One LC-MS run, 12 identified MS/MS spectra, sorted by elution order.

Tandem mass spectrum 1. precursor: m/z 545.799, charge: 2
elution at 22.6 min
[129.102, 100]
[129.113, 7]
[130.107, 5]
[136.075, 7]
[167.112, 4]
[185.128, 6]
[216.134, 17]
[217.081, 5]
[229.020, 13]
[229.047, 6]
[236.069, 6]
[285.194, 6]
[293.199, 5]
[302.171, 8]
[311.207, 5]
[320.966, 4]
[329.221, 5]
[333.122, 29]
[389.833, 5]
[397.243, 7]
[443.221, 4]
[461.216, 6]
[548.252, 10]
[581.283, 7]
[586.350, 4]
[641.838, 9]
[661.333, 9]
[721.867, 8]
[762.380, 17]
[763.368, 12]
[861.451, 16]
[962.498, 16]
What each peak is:
y2+	236.069
y3+	333.122
y4+	461.216
y5+	548.252
y6+	661.333
y7+	762.380
y8+	861.451
y9+	962.498
b3+	329.221
b3-H2O+	311.207
internal TVT	302.171
Peptide matches:
1. KTVTISKPC[+57.0215]G 0.99
PTMs: carbamidomethylation on C9 | Protein: Pleiotrophin (PTN, P21246) | Neutral mass: 1089.583 Da | Order taken from the database: C9-G10

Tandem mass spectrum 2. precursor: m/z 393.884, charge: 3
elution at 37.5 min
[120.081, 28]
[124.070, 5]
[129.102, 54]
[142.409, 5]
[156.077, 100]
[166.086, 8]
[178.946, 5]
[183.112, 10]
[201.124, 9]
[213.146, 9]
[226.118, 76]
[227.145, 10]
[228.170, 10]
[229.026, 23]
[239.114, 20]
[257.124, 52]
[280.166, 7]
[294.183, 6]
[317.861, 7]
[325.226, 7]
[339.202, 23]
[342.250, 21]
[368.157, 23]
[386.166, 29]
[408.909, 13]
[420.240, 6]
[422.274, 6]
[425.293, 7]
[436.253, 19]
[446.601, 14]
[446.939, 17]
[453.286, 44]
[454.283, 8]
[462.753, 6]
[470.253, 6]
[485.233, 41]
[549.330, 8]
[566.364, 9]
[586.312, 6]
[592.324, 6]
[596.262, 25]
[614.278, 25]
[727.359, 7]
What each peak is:
y1+	156.077
y2+	257.124
y3+	386.166
y4+	485.233
y5+	614.278
y6+	727.359
b2+	228.170
b3+	325.226
b4+	453.286
b4++	227.145
b5+	566.364
y2-H2O+	239.114
y3-H2O+	368.157
y5-H2O+	596.262
b4-NH3+	436.253
b6-H2O++	339.202
internal PQ	226.118
Peptide matches:
1. KVPQIEVETH 0.99
PTMs: none | Protein: Cytoplasmic dynein 1 heavy chain 1 (DYNC1H1, Q14204) | Neutral mass: 1178.630 Da | Order taken from the database: K1-V2

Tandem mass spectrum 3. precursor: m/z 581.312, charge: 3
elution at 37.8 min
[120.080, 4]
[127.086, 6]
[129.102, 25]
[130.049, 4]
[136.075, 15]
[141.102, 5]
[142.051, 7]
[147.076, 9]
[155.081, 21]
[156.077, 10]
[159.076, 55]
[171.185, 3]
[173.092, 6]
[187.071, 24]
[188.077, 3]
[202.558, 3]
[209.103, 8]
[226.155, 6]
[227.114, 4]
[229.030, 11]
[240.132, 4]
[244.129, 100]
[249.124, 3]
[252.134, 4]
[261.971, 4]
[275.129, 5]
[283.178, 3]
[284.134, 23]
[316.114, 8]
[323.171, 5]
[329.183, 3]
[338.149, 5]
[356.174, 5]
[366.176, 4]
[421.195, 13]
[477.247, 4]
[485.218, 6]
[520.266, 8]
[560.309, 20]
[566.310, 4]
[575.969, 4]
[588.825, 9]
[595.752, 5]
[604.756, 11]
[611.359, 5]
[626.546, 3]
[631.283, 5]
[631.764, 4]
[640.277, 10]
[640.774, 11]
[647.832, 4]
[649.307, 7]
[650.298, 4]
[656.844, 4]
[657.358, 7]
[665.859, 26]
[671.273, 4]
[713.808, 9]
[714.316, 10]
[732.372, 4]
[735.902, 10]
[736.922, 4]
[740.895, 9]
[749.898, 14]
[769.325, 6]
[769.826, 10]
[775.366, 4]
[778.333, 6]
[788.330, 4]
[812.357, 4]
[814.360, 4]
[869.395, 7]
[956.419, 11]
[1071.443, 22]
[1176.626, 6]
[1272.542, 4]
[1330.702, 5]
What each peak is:
y2+	147.076
y3+	244.129
b3+	329.183
b6+	611.359
b12++	560.309
b13+	1176.626
b13++	588.825
b15+	1330.702
b15++	665.859
b17++	749.898
b2-H2O+	240.132
b15-H2O++	656.844
b15-NH3++	657.358
b17-H2O++	740.895
internal PGP	252.134
internal GPK	283.178
internal PGPA	323.171
internal PGPGPA	477.247
Peptide matches:
1. KEAGPKPLGSGPGPGPAPGA 0.90
PTMs: none | Protein: Protein bassoon (BSN, Q9UPA5) | Neutral mass: 1740.914 Da | Order taken from the database: K1-A3, G4-K6, P7-P12, P14-G15, P16-A17, G19-A20

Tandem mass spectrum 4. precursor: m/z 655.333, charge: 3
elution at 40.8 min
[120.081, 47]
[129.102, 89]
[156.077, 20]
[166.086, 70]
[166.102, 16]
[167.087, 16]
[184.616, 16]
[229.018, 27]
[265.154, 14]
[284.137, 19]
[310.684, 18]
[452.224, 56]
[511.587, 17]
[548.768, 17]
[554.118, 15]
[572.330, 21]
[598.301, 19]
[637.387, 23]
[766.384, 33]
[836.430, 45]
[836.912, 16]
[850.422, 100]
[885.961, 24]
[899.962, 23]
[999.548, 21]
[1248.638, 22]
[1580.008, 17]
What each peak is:
y1+	166.086
y2+	265.154
b4+	452.224
b8+	836.430
b14++	766.384
b16++	850.422
b17++	899.962
immonium F	120.081
Peptide matches:
1. KEGHPVTSEPSRPEPAVF 0.90
PTMs: none | Protein: Thiosulfate sulfurtransferase (TST, Q16762) | Neutral mass: 1962.977 Da | Order taken from the database: K1-H4, P5-S8, E9-E14, P15-A16

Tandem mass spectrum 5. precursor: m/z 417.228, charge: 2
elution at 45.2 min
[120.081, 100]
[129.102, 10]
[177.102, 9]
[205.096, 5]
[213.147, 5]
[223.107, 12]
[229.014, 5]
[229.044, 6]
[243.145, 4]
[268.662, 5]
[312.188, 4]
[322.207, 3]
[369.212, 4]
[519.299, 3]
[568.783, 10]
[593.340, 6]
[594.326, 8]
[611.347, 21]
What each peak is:
y2+	223.107
b2+	243.145
b6+	611.347
y2-H2O+	205.096
b5-H2O++	268.662
b6-H2O+	593.340
b6-NH3+	594.326
internal PITG	369.212
immonium F	120.081
Peptide matches:
1. KNPITGFG 0.85
2. another sequence or form 0.15
PTMs: none | Neutral mass: 832.441 Da | Order taken from the database: K1-N2, P3-G6, F7-G8

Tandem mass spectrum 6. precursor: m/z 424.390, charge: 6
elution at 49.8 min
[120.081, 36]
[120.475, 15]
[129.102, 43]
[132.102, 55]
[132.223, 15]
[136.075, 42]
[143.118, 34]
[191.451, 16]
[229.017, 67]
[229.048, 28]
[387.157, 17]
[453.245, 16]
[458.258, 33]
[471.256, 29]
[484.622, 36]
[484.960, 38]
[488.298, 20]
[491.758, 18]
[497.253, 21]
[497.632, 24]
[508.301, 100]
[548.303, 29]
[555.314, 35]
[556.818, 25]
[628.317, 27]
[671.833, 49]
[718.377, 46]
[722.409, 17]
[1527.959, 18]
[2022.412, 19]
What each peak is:
y4+	497.253
y8++	491.758
y9++	548.303
y10++	628.317
y11++	671.833
b5+	471.256
b5-H2O+	453.245
immonium F	120.081
Peptide matches:
1. KSAPSIPKENFSC[+57.0215]LTRLDHNRA 0.90
PTMs: carbamidomethylation on C13 | Protein: Malate dehydrogenase, cytoplasmic (MDH1, P40925) | Neutral mass: 2540.296 Da | Order taken from the database: K1-S5, I6-F11, T15-D18, H19-A22

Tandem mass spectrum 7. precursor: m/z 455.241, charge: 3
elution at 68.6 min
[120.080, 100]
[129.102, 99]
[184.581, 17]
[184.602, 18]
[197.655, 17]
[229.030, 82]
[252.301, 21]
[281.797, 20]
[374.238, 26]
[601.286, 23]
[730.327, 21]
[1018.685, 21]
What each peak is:
y3+	374.238
b5+	601.286
b6+	730.327
immonium F	120.080
Peptide matches:
1. KEIDDEFIKNL 0.90
PTMs: none | Protein: Atlastin-1 (ATL1, Q8WXF7) | Neutral mass: 1362.701 Da | Order taken from the database: K1-D5, F7-I8, K9-L11

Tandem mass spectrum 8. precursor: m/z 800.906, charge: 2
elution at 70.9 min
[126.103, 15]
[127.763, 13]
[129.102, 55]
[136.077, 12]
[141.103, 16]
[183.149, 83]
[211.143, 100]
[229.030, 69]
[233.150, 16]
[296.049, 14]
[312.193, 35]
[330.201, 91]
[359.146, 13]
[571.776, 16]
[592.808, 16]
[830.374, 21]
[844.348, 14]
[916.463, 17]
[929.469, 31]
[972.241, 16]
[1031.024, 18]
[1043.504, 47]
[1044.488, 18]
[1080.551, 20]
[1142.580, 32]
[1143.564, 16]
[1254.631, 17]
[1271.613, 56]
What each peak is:
y2+	233.150
y3+	330.201
b7+	830.374
b8+	929.469
b9+	1043.504
b10+	1142.580
b11+	1271.613
y3-H2O+	312.193
Peptide matches:
1. KDQLDETVNVEPLT 0.90
PTMs: none | Protein: Dynactin subunit 1 (DCTN1, Q14203) | Neutral mass: 1599.797 Da | Order taken from the database: K1-T7, L13-T14

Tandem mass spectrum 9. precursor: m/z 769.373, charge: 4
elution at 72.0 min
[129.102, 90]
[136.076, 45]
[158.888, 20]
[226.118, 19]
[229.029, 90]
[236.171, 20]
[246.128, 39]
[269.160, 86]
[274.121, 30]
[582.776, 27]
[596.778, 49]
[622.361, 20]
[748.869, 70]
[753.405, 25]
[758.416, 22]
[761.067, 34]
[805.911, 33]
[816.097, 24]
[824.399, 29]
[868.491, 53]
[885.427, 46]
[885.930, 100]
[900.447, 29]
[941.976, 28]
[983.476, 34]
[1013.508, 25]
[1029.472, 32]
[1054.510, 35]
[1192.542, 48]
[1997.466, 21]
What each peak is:
y2+	269.160
y9+	983.476
y10+	1054.510
y14++	748.869
y16++	885.427
y17++	941.976
b8+	900.447
b9+	1029.472
b10+	1192.542
b10++	596.778
internal IC[+57.0215]-CO	246.128
internal IC[+57.0215]	274.121
immonium Y	136.076
Peptide matches:
1. KVDKNDEAEYIC[+57.0215]IAENKAGEQDATIHL 0.90
PTMs: carbamidomethylation on C12 | Protein: Neural cell adhesion molecule 1 (NCAM1, P13591) | Neutral mass: 3073.463 Da | Order taken from the database: K1-A8, C12-I13, A14-K17, G19-I25, H26-L27

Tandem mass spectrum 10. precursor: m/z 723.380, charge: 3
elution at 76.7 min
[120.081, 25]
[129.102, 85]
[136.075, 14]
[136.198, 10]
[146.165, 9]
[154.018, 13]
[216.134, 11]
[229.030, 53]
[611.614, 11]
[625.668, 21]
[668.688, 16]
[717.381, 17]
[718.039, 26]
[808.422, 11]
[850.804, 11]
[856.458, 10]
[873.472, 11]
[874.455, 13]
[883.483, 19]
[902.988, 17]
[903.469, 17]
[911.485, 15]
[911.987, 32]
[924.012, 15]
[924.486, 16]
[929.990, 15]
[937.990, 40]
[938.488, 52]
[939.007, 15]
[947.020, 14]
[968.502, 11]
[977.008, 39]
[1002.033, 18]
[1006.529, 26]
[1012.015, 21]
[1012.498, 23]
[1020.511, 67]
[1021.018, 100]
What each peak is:
y9+	1006.529
y17++	911.485
y18++	977.008
y19++	1020.511
b2+	216.134
b17++	873.472
b18++	937.990
b19++	1002.033
y16-NH3++	874.455
y17-NH3++	902.988
y18-NH3++	968.502
y19-NH3++	1012.015
b9-NH3+	883.483
b16-NH3++	808.422
precursor-H2O+++	717.381
immonium F	120.081
y17++ isotope	911.987
b18++ isotope	938.488
y19++ isotope	1021.018
Peptide matches:
1. KSMGAIVRGFDTRAAALEQF 0.90
PTMs: none | Protein: NAD(P) transhydrogenase, mitochondrial (NNT, Q13423) | Neutral mass: 2167.118 Da | Order taken from the database: G4-D11, T12-L17

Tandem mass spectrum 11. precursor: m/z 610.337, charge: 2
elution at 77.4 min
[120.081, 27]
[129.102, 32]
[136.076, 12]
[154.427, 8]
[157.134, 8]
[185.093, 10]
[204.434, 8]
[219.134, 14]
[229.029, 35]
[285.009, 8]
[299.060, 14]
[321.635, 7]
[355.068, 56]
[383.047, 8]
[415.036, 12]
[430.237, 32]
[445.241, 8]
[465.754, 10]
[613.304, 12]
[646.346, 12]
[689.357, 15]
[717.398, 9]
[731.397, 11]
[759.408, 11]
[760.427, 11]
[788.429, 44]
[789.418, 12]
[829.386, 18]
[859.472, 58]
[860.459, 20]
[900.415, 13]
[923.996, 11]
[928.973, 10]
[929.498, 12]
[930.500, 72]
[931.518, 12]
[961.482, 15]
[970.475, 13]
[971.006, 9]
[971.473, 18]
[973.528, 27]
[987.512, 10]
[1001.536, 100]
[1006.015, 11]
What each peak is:
y2+	219.134
b7+	689.357
b8+	788.429
b9+	859.472
b9++	430.237
b10+	930.500
b10++	465.754
b11+	1001.536
immonium F	120.081
Peptide matches:
1. KDFLAGGVAAAIS 0.90
PTMs: none | Protein: ADP/ATP translocase 2 (SLC25A5, P05141) | Neutral mass: 1218.659 Da | Order taken from the database: K1-G7, I12-S13

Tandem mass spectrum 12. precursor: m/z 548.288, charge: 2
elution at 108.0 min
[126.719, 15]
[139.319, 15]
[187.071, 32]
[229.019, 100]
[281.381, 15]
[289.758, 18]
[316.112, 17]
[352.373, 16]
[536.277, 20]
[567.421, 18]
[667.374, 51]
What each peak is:
y6+	667.374
b2+	187.071
b3+	316.112
Peptide matches:
1. [+42.0106]-SGELPPNINI 0.90
PTMs: acetylation on the N-terminus | Protein: Sideroflexin-1 (SFXN1, Q9H9B4) | Neutral mass: 1094.561 Da | Order taken from the database: S1-G2, P5-I10

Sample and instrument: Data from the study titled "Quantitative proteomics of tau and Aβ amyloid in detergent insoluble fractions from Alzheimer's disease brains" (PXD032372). Organism: Homo sapiens. Digest: Lys-N. Run on Orbitrap Eclipse, fragmented with HCD.